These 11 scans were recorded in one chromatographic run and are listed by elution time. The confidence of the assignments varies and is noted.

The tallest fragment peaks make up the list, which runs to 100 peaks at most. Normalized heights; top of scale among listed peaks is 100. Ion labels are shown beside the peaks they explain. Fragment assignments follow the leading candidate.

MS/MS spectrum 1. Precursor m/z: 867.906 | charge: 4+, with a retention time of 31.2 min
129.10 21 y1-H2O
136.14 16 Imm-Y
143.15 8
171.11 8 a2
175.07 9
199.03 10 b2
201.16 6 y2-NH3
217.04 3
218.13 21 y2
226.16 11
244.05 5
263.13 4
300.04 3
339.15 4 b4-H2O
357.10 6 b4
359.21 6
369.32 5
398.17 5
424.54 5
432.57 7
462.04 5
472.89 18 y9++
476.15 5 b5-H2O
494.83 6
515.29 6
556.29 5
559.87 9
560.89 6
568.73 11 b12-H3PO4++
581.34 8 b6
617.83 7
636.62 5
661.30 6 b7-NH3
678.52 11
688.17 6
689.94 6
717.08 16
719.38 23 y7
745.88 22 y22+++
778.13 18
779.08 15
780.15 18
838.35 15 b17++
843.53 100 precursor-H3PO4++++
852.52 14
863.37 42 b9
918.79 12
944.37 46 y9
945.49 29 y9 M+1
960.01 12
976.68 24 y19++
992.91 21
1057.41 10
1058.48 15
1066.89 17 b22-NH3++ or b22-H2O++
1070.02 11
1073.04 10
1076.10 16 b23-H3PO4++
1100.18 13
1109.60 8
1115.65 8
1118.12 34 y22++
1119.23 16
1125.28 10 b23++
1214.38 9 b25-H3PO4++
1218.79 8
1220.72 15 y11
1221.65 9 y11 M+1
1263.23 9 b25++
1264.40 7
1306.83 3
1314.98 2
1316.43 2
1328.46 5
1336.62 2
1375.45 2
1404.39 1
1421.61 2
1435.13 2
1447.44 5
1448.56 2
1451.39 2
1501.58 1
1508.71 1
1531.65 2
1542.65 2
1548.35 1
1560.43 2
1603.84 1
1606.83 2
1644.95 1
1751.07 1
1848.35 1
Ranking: {"TPASHSPGKGFS(ph)PGEGTSEGNSVYLPKPSTSEAK": "about even", "TPASHS(ph)PGKGFSPGEGTSEGNSVYLPKPSTSEAK": "less likely", "TPAS(ph)HSPGKGFSPGEGTSEGNSVYLPKPSTSEAK": "less likely"}

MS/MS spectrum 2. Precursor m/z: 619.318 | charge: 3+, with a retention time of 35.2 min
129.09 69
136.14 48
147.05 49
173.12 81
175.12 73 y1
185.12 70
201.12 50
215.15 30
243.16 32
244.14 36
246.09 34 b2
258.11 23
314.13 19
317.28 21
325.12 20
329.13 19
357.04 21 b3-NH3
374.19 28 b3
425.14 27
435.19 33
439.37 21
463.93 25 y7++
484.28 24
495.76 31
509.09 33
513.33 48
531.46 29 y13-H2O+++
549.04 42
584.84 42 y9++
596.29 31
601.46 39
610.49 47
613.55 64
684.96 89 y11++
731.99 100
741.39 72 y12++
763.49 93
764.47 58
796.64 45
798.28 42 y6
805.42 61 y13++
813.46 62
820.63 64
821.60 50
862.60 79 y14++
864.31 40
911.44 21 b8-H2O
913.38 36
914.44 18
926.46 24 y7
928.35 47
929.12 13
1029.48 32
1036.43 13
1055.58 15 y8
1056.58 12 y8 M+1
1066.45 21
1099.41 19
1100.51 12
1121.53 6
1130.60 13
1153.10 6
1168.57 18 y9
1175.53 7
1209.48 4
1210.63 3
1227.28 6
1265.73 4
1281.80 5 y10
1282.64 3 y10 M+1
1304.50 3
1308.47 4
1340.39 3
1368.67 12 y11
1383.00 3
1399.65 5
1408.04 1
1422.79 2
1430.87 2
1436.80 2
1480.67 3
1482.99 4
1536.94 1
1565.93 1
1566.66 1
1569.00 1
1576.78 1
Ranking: {"MNQLSLLEKEHDLER via the M+1 peak": "almost certain"}
Mods: none
Cleavages seen: 10 of 14
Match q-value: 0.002

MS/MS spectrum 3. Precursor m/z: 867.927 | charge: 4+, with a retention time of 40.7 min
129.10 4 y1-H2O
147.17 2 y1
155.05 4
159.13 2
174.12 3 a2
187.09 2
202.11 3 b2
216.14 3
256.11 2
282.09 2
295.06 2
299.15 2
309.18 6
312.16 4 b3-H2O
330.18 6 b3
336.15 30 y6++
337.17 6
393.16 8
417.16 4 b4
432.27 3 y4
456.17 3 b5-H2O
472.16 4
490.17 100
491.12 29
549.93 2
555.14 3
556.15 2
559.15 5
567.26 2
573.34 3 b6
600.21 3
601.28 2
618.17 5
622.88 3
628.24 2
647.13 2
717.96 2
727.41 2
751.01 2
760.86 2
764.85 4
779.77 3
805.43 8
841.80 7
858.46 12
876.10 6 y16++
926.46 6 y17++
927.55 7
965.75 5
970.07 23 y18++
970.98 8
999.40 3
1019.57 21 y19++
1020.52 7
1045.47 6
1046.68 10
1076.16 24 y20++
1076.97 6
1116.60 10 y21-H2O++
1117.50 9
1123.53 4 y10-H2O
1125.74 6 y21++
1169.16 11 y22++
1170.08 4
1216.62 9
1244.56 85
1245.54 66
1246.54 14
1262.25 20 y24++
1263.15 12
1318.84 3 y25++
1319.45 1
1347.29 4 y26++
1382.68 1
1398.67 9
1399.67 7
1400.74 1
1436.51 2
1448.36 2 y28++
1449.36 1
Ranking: {"NSQSGVDSGIGESVLVSTGTHTVNSDRLHTPSTK via the M+1 peak": "about even"}

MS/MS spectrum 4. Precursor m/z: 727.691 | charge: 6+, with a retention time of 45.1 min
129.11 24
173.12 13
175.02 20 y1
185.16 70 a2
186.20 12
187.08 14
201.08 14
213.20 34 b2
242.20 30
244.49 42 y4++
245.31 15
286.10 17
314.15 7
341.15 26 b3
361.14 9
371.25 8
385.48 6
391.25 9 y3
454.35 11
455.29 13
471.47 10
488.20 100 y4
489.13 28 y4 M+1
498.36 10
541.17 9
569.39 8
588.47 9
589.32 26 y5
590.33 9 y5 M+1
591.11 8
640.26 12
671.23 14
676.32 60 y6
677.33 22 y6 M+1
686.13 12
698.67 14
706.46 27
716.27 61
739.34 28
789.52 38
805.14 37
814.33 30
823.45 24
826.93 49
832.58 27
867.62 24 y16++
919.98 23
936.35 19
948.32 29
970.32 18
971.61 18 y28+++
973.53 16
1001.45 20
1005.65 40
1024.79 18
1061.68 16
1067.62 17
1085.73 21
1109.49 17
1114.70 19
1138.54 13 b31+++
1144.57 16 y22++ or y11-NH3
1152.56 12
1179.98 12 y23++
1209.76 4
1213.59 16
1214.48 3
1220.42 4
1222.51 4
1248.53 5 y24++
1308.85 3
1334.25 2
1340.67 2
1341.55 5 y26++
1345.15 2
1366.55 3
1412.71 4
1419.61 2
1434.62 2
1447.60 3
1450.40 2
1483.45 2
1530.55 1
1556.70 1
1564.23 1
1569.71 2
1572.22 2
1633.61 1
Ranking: {"VLQETILVEERHVMSVHASGDASHTARDEVDAAESTPTDR via the M+2 peak": "highly likely"}
Mods: none
Cleavages seen: 13 of 39
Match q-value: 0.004

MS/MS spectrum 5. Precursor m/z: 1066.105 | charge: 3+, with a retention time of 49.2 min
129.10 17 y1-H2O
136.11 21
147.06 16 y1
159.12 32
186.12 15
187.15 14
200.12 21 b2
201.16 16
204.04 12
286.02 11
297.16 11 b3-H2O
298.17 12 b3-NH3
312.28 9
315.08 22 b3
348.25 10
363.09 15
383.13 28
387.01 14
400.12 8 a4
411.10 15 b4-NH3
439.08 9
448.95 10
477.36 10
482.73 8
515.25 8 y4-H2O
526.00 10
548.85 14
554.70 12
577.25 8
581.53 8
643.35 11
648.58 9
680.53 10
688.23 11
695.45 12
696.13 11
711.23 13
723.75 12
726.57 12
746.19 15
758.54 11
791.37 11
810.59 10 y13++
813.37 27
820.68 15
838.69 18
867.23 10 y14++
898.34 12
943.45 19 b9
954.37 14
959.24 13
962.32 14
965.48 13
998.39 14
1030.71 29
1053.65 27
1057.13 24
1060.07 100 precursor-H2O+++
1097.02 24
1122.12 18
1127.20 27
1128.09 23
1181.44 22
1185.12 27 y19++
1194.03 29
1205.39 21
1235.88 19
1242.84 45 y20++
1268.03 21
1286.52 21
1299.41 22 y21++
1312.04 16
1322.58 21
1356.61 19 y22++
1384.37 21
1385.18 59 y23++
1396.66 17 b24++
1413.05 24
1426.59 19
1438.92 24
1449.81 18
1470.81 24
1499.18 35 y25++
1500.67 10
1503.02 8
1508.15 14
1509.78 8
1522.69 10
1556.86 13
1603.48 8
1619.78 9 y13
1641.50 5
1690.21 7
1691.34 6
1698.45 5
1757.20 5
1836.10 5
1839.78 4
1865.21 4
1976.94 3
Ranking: {"QADIGN(deam)LDDFEEDNEDDDENRVNQEEK": "about even", "QADIGNLDDFEEDN(deam)EDDDENRVNQEEK": "less likely"}

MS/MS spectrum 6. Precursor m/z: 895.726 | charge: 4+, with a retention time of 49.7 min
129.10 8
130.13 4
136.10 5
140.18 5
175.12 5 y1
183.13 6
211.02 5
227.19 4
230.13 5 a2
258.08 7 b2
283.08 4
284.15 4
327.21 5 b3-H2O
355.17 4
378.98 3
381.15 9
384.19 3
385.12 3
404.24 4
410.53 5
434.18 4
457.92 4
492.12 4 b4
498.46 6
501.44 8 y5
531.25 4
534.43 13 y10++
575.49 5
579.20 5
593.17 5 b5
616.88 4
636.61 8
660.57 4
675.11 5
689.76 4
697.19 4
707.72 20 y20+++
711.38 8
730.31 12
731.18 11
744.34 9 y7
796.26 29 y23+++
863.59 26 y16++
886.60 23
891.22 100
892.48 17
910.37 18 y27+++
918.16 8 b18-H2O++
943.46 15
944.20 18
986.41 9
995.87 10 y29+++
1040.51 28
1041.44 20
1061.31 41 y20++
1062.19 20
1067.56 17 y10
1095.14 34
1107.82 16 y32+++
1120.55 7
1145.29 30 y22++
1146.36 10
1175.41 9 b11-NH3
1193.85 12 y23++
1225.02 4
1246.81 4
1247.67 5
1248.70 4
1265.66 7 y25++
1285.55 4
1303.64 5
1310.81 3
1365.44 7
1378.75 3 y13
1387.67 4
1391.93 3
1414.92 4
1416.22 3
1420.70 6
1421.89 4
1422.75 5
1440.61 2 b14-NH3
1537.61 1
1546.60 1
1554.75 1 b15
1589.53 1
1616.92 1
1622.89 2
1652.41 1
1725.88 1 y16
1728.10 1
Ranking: {"QESFTKEPTSGPPAPGKLPHISSHPLLQDLAAAR via the M+2 peak": "almost certain"}
Mods: none
Cleavages seen: 15 of 33
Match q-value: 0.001

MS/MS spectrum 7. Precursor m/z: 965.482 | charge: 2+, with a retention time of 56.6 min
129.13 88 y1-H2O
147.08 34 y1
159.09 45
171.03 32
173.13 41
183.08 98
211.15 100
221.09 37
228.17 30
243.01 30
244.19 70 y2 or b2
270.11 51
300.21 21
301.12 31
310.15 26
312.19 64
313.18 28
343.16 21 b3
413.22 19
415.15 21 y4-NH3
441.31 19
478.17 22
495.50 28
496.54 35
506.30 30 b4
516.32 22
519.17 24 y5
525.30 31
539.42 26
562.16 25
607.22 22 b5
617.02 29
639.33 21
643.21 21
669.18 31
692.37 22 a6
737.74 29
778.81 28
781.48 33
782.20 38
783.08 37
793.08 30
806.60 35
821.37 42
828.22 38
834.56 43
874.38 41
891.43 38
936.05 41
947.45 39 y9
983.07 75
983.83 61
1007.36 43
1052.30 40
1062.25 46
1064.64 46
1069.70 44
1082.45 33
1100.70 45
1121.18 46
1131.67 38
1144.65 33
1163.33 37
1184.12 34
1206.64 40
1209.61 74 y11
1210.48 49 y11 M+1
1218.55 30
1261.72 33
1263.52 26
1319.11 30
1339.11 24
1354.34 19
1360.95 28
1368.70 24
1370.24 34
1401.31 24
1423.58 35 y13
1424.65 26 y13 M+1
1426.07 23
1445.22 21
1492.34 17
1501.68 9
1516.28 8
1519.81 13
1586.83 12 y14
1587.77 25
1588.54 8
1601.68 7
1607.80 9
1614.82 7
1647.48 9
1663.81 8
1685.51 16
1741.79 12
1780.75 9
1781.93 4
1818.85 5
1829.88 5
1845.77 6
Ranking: {"KDVYTIFDAEVESTSPK via the M+1 peak": "highly likely"}
Mods: none
Cleavages seen: 7 of 16
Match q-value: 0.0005

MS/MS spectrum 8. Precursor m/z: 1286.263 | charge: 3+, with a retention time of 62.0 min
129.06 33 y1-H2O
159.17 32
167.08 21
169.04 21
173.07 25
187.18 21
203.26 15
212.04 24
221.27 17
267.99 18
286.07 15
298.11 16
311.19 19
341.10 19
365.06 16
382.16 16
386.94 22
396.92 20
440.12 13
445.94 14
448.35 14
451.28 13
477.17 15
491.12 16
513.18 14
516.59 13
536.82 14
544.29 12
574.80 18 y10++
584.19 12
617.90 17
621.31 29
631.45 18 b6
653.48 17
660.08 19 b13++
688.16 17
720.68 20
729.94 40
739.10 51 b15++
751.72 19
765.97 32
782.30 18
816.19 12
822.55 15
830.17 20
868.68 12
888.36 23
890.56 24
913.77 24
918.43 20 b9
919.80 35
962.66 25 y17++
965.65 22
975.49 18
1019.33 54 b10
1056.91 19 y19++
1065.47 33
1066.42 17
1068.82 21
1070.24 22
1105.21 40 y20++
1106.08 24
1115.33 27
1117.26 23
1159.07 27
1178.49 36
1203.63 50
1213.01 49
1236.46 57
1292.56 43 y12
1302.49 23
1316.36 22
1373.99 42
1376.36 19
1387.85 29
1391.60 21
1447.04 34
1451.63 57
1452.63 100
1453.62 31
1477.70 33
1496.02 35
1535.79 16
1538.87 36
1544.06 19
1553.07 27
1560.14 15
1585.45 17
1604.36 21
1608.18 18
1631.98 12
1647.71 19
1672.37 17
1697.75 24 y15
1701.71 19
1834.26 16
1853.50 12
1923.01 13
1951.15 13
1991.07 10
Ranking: {"KSQASEASETPMAASVAPSTPEEYLSGPEEDTSTLEK via the M+2 peak": "more likely than not"}

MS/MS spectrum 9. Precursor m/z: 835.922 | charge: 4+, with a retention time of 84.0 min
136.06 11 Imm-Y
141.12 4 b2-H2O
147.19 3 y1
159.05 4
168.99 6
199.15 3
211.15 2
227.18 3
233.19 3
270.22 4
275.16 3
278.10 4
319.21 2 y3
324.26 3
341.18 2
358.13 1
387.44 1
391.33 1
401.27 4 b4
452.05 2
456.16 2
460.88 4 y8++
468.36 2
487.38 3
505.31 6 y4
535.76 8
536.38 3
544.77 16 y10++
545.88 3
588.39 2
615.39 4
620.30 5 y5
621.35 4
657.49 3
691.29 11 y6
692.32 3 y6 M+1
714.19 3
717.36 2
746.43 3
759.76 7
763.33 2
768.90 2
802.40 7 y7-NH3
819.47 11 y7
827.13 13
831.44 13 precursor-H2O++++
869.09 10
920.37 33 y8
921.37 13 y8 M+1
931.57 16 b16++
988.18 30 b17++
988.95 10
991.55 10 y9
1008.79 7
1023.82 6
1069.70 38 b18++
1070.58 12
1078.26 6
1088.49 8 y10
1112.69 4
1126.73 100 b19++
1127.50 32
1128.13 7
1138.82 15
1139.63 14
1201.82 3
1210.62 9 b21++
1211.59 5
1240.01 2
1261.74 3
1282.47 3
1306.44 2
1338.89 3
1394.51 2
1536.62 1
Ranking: {"TGLEDPERYLFVDRAVIYNPATQADWTAK via the M+1 peak": "highly likely"}
Mods: none
Cleavages seen: 13 of 28

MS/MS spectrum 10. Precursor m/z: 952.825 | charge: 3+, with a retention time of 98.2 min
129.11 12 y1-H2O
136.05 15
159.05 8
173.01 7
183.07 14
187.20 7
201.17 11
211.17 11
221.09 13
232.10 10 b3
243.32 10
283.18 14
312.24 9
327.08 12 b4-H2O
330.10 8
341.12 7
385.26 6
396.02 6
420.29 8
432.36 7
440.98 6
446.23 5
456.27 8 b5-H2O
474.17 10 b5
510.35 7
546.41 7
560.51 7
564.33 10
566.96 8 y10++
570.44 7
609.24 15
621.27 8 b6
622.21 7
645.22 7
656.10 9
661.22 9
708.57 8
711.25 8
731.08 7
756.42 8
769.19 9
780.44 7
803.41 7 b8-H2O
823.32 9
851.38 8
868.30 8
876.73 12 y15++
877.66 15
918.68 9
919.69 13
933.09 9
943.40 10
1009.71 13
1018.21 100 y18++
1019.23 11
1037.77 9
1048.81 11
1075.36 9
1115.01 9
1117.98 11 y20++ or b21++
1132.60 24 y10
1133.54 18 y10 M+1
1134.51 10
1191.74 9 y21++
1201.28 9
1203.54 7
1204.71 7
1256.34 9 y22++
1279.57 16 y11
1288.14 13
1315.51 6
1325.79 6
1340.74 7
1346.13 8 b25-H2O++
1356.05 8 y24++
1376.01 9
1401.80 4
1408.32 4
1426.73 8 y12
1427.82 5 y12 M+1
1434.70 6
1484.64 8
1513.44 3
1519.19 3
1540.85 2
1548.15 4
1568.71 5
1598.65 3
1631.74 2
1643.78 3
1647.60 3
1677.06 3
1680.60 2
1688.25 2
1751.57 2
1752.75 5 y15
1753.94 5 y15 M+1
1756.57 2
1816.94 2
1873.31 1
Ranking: {"SGSLEFSIPGQPNDFFPVQVSFISKK via the M+1 peak": "highly likely"}
Mods: none
Cleavages seen: 10 of 25

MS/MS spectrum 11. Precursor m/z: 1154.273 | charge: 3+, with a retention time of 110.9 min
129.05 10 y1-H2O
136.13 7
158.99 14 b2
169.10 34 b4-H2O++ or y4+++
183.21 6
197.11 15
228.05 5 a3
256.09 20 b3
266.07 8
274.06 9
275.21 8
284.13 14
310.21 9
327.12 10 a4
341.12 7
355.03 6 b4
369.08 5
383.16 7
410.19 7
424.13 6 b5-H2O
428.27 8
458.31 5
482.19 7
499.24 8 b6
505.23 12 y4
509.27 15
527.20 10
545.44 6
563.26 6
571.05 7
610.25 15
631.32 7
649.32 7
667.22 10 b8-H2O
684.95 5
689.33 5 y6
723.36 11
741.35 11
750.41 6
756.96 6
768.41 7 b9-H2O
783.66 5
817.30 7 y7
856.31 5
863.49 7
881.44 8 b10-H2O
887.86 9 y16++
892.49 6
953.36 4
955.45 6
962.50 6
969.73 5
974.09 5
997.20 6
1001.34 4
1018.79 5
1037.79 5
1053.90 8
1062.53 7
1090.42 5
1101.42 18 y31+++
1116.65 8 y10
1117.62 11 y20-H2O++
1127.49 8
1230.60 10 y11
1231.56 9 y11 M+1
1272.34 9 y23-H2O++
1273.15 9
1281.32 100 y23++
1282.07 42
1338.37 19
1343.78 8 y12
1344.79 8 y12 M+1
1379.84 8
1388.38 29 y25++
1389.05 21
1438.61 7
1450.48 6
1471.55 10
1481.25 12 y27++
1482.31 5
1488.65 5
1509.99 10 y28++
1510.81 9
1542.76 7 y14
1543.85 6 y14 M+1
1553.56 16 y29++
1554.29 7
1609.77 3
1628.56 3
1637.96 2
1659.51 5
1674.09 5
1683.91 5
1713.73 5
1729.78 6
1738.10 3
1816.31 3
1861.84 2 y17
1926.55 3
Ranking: {"SAPVSGSVTIPVLFNESTMAQLNGELQALTEKK via the M+1 peak": "more likely than not", "SAPVSGSVTIPVLFN(deam)ESTMAQLNGELQALTEKK": "less likely"}

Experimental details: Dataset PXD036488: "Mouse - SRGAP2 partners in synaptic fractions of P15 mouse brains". organism=Mus musculus. Sample details: strain: Swiss; material: brain synaptic membrane fraction; time: postnatal day 15; extract: co-immunoprecipitation, on-bead tryptic digest. Protease used: trypsin. Instrument used: Orbitrap Fusion. Fragmentation used: HCD. Fragment tolerance: 0.5 m/z.